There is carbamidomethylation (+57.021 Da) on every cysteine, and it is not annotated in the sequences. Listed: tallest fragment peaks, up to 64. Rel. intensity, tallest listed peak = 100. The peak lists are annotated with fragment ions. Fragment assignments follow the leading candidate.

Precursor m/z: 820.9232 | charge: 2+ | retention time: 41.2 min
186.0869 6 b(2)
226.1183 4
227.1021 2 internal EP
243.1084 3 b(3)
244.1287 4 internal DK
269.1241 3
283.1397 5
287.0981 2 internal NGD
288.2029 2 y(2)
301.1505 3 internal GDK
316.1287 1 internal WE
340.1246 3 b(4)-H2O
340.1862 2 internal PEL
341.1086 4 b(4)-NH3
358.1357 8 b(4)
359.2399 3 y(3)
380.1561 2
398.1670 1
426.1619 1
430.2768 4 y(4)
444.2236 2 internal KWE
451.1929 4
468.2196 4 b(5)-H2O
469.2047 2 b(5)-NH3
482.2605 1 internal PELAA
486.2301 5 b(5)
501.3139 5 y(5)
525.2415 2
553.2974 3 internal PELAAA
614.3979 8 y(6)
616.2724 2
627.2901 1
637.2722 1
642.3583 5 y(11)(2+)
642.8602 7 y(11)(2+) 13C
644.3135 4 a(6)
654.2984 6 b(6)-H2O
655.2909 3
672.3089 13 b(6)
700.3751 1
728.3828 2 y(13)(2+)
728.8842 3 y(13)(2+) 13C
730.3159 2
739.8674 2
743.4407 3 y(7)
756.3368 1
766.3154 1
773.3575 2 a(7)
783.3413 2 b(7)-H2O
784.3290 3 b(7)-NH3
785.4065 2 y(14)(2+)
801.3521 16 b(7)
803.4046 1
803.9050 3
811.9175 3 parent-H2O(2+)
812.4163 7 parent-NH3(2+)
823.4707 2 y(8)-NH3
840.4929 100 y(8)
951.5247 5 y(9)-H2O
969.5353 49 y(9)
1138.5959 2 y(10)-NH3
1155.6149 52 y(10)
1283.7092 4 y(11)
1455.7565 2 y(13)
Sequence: ANGDKWEPELAAAIR (99%)
Calculated mass: 1639.8318 Da
Backbone bonds with an ion: 13 of 14
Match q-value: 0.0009
Observed mass: 1639.832 Da
Cleavage: one end was not made by the enzyme
Order not shown by the fragments: I14-R15

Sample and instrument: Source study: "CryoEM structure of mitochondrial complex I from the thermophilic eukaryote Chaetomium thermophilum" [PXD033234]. This one is from Thermochaetoides thermophila. Conditions of this sample: material: purified mitochondrial complex I. Proteolytic enzyme: trypsin. The instrument in this experiment was Orbitrap Fusion Lumos; ions were fragmented by HCD.